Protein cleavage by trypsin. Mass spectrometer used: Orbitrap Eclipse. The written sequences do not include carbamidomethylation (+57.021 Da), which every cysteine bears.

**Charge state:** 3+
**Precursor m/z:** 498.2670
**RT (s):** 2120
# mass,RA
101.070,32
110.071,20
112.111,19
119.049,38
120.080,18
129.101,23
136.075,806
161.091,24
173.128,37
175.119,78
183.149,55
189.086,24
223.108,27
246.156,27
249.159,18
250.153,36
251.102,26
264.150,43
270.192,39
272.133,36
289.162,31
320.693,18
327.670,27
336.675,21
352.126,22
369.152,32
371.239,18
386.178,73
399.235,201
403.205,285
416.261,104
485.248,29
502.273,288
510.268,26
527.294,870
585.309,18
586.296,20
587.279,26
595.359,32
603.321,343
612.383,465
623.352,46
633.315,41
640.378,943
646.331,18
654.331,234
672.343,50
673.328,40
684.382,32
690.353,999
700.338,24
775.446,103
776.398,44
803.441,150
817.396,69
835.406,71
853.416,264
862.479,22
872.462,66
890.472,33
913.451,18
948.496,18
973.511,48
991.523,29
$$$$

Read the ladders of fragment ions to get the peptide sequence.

The precursor has m/z 498.2670 and charge 3+, which gives a neutral mass of 1491.779 Da.

The y ladder begins at 19.018 (water plus a proton) and is read from the C-terminus:
y1 175.119: +156.101 = R
y2 289.162: +114.043 = N
y3 403.205: +114.043 = N
y4 502.273: +99.068 = V
y5 603.321: +101.048 = T
y6 690.353: +87.032 = S
y7 853.416: +163.063 = Y
End of the y ladder to MH+: 639.37 = an unresolved gap

b series read N-terminus first; origin at a proton (1.007):
b2 270.192: +269.185 = possibly L/I + R (order not shown)
b3 399.235: +129.043 = E
b4 527.294: +128.059 = Q
b5 640.378: +113.084 = L/I
b6 803.441: +163.063 = Y
b7 890.472: +87.031 = S
b8 991.523: +101.051 = T

From these steps alone: <gap 269.185>EQLYSTVNNR. Read L as L or I.

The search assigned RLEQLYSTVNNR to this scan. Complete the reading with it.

269.185 = RL (calculated 269.185)
Peptide mass: 1491.779 Da (calculated).

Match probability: 99%
Fragment annotation:
| m/z | ion |
|---|---|
| 175.119 | y1+ |
| 289.162 | y2+ |
| 403.205 | y3+ |
| 502.273 | y4+ |
| 603.321 | y5+ |
| 690.353 | y6+ |
| 853.416 | y7+ |
| 270.192 | b2+ |
| 399.235 | b3+ |
| 527.294 | b4+ |
| 264.150 | b4++ |
| 640.378 | b5+ |
| 320.693 | b5++ |
| 803.441 | b6+ |
| 890.472 | b7+ |
| 991.523 | b8+ |
| 272.133 | y2-NH3+ |
| 386.178 | y3-NH3+ |
| 485.248 | y4-NH3+ |
| 585.309 | y5-H2O+ |
| 586.296 | y5-NH3+ |
| 672.343 | y6-H2O+ |
| 673.328 | y6-NH3+ |
| 336.675 | y6-H2O++ |
| 835.406 | y7-H2O+ |
| 948.496 | y8-H2O+ |
| 510.268 | b4-NH3+ |
| 623.352 | b5-NH3+ |
| 872.462 | b7-H2O+ |
| 973.511 | b8-H2O+ |
| 371.239 | a3+ |
| 612.383 | a5+ |
| 775.446 | a6+ |
| 862.479 | a7+ |
| 161.091 | int. ST-CO |
| 189.086 | int. ST |
| 223.108 | int. YS-CO |
| 251.102 | int. YS |
| 101.070 | imm Q |
| 136.075 | imm Y |